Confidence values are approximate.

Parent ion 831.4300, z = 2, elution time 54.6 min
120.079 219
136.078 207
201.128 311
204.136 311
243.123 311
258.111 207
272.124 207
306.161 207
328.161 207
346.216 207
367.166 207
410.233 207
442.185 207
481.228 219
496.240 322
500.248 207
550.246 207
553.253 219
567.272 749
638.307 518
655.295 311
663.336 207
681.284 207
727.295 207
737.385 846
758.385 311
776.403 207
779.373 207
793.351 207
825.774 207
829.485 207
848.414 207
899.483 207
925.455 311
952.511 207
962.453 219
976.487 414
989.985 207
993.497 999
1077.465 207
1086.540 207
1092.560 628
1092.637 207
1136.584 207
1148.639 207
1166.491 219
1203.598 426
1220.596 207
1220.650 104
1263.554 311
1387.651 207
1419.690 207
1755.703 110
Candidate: ELAQQVQQVAAEYGK
Chance of being right: 99%
Modifications: none
Molecular formula: C72H116N20O25
Theoretical neutral mass: 1660.8420 Da
Intensity explained: 46%
Backbone bonds with an ion: 8 of 14
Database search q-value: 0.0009
Precursor neutral mass: 1660.845 Da
Residues the ladder does not order: E1-Q4, E12-Y13, G14-K15
Fragment matches: [(204.136, "y2"), (496.240, "y4"), (567.272, "y5"), (638.307, "y6"), (737.385, "y7"), (993.497, "y9"), (1092.560, "y10"), (1220.650, "y11"), (550.246, "y5-NH3"), (848.414, "y8-NH3"), (976.487, "y9-NH3"), (1203.598, "y11-NH3"), (758.385, "y14-NH3^2+"), (553.253, "b5-NH3"), (272.124, "internal AAE"), (328.161, "internal AQQ"), (136.078, "imm Y")]

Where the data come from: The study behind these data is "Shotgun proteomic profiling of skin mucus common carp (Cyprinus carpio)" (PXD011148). This one is from Cyprinus carpio. The peptides come from proteins digested with trypsin. The instrument used was TripleTOF 5600.